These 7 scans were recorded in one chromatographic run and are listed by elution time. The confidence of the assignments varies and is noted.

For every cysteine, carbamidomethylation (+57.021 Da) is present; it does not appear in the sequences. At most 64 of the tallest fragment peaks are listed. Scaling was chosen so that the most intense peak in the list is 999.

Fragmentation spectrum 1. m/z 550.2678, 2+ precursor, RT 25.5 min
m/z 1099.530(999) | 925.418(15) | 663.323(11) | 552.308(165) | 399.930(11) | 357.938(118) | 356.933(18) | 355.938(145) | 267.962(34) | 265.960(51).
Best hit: AGQYAYRDR
Probability correct: 60%
Observed mass: 1098.521 Da
Fragment assignments:
y5-NH3	663.323
b8	925.418
parent	1099.530

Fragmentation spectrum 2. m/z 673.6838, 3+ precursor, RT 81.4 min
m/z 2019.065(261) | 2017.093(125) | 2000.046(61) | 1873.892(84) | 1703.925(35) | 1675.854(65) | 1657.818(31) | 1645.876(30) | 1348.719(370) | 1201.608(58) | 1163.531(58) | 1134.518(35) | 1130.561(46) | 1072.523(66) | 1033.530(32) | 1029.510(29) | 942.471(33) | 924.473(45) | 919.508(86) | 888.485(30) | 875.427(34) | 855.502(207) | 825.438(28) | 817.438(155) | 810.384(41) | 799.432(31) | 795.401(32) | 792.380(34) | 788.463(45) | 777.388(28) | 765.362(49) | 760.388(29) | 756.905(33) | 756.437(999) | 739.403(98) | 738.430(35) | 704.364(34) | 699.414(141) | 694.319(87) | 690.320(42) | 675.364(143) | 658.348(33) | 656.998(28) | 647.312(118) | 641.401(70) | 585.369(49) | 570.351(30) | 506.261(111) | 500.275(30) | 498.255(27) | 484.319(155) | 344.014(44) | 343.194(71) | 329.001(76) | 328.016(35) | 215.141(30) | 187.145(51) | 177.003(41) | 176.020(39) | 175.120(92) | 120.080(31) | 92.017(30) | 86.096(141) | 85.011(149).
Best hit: TLQYPTIADCVGNTPLVR selected as M+1
Probability correct: 90%
Formula: C88H144N24O28S
Intensity explained: 51%
Bond coverage: 12 of 17
Observed mass: 2018.030 Da (M+1 peak)
Fragment assignments:
imm(L/I)	86.096
y1	175.120
a2	187.145
b2	215.141
b3	343.194
y4	484.319
PTIAD internal	498.255
b4	506.261
y5	585.369
y6	699.414
b6	704.364
y7-H2O	738.430
y7-NH3	739.403
y7	756.437
y14 2+	756.905
b7-H2O	799.432
b7	817.438
y8	855.502
b8	888.485
y10	1130.561
b10	1163.531
y11	1201.608
y15-H2O	1657.818
y15	1675.854

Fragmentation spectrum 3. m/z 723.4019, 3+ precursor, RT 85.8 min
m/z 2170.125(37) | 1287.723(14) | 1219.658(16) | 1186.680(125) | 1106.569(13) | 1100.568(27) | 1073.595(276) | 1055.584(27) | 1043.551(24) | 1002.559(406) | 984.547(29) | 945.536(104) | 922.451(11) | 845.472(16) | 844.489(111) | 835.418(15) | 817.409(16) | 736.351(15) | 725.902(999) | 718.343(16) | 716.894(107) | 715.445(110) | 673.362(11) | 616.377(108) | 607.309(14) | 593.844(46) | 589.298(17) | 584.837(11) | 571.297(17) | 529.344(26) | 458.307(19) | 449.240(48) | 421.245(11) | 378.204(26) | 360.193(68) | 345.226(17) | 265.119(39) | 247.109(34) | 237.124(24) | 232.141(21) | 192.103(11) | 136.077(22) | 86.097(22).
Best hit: GVATEIVVVSIGPTTAQEQLR
Probability correct: 60%
Observed mass: 2167.184 Da
Fragment assignments:
imm(L/I)	86.097
b6	571.297
y5	673.362
y9	1043.551
y10	1100.568

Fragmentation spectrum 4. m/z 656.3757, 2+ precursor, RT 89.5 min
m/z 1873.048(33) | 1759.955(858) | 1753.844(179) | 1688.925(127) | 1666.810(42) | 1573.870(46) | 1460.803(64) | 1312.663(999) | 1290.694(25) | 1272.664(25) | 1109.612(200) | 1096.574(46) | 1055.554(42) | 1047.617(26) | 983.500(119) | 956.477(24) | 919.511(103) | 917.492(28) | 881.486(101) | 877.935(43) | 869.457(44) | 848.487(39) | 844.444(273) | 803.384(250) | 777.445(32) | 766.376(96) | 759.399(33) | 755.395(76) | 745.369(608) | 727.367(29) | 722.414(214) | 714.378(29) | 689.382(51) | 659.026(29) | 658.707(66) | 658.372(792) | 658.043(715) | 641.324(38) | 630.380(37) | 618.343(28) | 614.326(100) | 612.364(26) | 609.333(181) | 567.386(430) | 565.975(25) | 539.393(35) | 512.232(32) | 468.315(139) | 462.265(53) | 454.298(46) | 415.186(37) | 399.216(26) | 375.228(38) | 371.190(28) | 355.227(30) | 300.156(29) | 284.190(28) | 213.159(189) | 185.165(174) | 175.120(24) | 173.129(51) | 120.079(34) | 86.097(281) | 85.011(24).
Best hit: AGILIVPTTDAGLA
Probability correct: 90%
Formula: C59H102N14O19
Intensity explained: 24%
Bond coverage: 4 of 13
Source protein: Succinylglutamate desuccinylase (astE, A0A5E6XFQ3)
Residues: 321-334
Observed mass: 1310.737 Da
Fragment assignments:
imm(L/I)	86.097
PTT internal	300.156
b4	355.227
b5	468.315
a6	539.393
b6	567.386
y8-H2O	727.367
y8	745.369
y9	844.444
b12	1109.612

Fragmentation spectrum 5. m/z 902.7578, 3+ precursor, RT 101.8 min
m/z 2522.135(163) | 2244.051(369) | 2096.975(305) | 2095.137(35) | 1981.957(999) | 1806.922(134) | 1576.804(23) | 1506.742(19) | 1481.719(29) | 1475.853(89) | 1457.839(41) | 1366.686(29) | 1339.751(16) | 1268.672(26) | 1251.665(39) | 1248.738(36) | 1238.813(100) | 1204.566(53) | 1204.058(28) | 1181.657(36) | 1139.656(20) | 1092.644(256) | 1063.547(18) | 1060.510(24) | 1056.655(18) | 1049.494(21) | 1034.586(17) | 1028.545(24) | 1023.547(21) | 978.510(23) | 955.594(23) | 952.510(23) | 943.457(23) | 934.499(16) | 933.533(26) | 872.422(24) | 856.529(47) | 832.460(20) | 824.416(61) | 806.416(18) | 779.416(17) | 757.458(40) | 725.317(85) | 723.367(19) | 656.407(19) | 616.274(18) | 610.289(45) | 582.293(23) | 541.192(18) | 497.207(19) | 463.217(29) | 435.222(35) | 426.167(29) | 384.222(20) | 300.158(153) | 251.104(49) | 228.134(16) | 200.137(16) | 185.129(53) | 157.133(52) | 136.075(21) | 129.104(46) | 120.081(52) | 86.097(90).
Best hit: ALDYFDPAANFDDDLAKTFEGATAK
Probability correct: 99%
Formula: C122H176N28O42
Intensity explained: 69%
Bond coverage: 12 of 24
Source protein: Homoserine O-succinyltransferase (metXS, C3K3L0)
Residues: 290-314
Observed mass: 2705.252 Da
Fragment assignments:
imm(L/I)	86.097
imm(F)	120.081
y1-H2O	129.104
imm(Y)	136.075
a2	157.133
b2	185.129
y2-H2O	200.137
b3	300.158
DYF internal	426.167
a4	435.222
b4	463.217
DYFD internal	541.192
a5	582.293
b5	610.289
PAANFD internal	616.274
y7	723.367
b6	725.317
y8-H2O	806.416
y8	824.416
y9-H2O	934.499
y9	952.510
y10	1023.547
y22 2+	1204.058
y22 2+ isotope	1204.566
y12	1251.665
y13	1366.686
y14	1481.719
y19	1981.957
y20	2096.975
y21	2244.051
y23	2522.135

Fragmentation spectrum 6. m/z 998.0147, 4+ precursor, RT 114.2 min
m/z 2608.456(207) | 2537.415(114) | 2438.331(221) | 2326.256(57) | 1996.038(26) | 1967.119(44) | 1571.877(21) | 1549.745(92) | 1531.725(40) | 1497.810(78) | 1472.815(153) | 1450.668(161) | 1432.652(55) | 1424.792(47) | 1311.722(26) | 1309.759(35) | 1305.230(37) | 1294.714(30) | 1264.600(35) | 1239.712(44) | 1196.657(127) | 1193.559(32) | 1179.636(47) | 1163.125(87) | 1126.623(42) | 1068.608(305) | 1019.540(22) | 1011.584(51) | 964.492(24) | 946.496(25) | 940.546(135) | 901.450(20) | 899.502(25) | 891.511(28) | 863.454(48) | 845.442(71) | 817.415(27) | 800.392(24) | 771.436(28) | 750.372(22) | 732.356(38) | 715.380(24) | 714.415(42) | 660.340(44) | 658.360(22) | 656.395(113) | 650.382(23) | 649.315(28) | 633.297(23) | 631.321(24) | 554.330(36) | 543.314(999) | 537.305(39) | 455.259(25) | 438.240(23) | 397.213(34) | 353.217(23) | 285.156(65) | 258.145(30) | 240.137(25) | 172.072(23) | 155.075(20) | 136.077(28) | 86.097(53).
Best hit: AVSIDYTLTNDAGEVIDSSAGGAPLVYLQGAGNIIPGLEK
Probability correct: 99%
Formula: C176H282N44O61
Intensity explained: 65%
Bond coverage: 20 of 39
Observed mass: 3988.030 Da
Fragment assignments:
imm(L/I)	86.097
imm(Y)	136.077
b3-H2O	240.137
b3	258.145
b4-H2O	353.217
y5	543.314
b6	649.315
y6	656.395
PLVYLQ internal	714.415
b7-H2O	732.356
b7	750.372
b8-H2O	845.442
b8	863.454
y17 2+	891.511
y9	940.546
b9-H2O	946.496
b9	964.492
y10	1011.584
y11	1068.608
y12-NH3	1179.636
b11	1193.559
y12	1196.657
b12	1264.600
y13	1309.759
b14-H2O	1432.652
b14	1450.668
y14	1472.815
b15-H2O	1531.725
b15	1549.745
y15	1571.877
y20	1967.119
Probably co-isolated: GNLVAVISDGTAILGLGNLGPLASKPVMEGK (3+), giving b2 172.072, b3 285.156, b5 455.259, b6 554.330, y6 660.340, y15 1497.810, y25 2438.331, y26 2537.415

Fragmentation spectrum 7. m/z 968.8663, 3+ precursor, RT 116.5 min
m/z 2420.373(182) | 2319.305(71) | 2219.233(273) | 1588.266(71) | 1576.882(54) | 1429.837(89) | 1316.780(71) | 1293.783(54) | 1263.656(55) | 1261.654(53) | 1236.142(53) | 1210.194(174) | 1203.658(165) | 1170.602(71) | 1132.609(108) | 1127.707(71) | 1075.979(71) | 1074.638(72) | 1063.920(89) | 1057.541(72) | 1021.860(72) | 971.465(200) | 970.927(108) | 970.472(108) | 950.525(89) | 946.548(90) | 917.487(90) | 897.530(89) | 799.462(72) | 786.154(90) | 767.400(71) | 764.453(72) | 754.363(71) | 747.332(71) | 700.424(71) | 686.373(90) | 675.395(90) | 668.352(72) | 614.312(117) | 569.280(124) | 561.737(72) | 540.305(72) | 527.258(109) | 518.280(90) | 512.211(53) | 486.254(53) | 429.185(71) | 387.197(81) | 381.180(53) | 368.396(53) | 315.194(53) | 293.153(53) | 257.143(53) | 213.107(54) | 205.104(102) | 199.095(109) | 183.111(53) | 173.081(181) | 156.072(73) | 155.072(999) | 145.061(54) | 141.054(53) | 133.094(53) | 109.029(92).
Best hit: LGSEVTVLEALDTFLLAADTAVSKEALK
Probability correct: 90%
Formula: C130H218N30O44
Intensity explained: 21%
Bond coverage: 9 of 27
Observed mass: 2903.577 Da
Fragment assignments:
b5	486.254
b7-H2O	668.352
y6	675.395
b7	686.373
b8	799.462
y9	946.548
y11	1132.609
y12	1203.658
y23 2+	1210.194
y14	1429.837
y15	1576.882
y21	2219.233

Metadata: The sample material stems from Pseudomonas fluorescens. Pseudomonas fluorescens isolates from an apple packhouse that inhibit Listeria on solid media were profiled by whole-cell lysate proteomics to compare secretion system proteins, especially the type VI secretion system, among strains. Four strains were analysed. Recorded for this sample: material: cells; medium: BHI broth; time: 24 h growth; extract: whole-cell lysate, tryptic digest. For digestion, trypsin was used. Measurements were performed with TripleTOF 6600 as the instrument.